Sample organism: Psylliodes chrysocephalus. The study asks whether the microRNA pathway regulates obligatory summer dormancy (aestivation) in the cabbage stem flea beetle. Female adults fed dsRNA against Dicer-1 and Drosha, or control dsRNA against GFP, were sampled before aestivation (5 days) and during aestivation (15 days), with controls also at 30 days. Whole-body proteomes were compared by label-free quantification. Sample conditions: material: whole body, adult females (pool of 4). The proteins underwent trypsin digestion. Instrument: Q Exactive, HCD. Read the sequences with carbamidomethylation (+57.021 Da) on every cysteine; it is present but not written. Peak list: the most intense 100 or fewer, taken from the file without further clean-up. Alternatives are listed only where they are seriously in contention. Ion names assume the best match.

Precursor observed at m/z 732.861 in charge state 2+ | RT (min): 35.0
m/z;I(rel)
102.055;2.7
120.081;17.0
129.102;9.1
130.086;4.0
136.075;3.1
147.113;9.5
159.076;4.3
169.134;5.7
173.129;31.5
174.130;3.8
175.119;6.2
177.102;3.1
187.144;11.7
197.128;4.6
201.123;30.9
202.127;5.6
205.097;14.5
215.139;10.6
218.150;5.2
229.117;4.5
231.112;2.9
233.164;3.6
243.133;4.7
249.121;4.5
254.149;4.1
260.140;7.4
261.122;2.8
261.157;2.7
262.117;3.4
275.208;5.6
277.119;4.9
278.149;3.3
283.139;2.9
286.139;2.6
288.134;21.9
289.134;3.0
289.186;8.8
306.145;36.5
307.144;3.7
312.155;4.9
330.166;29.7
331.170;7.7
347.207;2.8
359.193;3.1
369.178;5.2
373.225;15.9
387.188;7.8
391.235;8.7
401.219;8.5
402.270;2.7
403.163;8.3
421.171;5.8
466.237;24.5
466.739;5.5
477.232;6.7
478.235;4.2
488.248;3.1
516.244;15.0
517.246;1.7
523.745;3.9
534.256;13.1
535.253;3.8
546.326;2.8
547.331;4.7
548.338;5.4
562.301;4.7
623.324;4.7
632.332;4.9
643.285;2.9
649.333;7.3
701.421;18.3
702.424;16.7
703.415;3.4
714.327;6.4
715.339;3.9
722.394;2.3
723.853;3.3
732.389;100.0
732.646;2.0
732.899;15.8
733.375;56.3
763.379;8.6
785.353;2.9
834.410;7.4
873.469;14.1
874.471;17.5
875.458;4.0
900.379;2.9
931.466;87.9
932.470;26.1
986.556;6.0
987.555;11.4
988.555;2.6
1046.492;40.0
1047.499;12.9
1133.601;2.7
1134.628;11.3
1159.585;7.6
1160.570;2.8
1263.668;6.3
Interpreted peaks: 147.11 = y1; 218.15 = y2; 289.19 = y3; 402.27 = y4; 562.30 = y5; 649.33 = y6; 763.38 = y7; 834.41 = y8; 931.47 = y9; 466.24 = y9^2; 1046.49 = y10; 523.75 = y10^2; 1159.59 = y11; 205.10 = b2; 306.15 = b3; 534.26 = b5; 129.10 = y1-H2O; 130.09 = y1-NH3; 201.12 = y2-NH3; 288.13 = b3-H2O; 401.22 = b4-H2O; 516.24 = b5-H2O; 177.10 = a2; 278.15 = a3; 723.85 = prec-H2O^2; 159.08 = GT internal; 187.14 = TI-CO internal; 197.13 = TI-H2O internal; 215.14 = TI internal; 229.12 = ID internal; 283.14 = PAN internal; 387.19 = GTID internal; 643.29 = PANSCI internal; 120.08 = Imm-F; 202.13 = y2-NH3 isotope; 466.74 = y9^2 isotope; 517.25 = b5-H2O isotope; 932.47 = y9 isotope; 1047.50 = y10 isotope
Proposed sequence: FGTIDPANSCIAAK (confident, 99%)
PTMs: only the fixed ones; Chemical formula: C63H101N17O21S; Monoisotopic mass: 1463.7079 Da; Share of listed intensity explained: 48%; Cleavages seen: 12 of 13; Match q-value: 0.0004; From protein: Moesin/ezrin/radixin homolog 1 (PSYICH_LOCUS12471, A0A9P0D1A4); Protein positions: 790-803; Neutral mass: 1463.707 Da; Residues the ladder does not order: F1-G2
Probably co-isolated: SLEFLGDPETVKK, charge 2, m/z 731.89; its peaks: 275.21 = y2; 330.17 = b3; 477.23 = b4; 701.42 = y6; 873.47 = y8; 986.56 = y9